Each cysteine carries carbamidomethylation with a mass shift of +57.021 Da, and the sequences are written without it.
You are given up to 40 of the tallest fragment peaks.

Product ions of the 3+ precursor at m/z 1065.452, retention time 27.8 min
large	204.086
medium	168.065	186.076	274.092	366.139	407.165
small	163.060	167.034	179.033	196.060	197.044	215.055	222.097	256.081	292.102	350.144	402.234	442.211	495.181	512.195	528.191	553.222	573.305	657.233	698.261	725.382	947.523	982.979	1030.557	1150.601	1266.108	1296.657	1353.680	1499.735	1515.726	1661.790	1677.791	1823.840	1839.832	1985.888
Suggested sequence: no reliable match

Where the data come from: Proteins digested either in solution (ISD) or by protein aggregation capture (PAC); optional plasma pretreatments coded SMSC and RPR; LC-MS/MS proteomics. Digestion of the proteins employed trypsin. The data were collected using HCD fragmentation.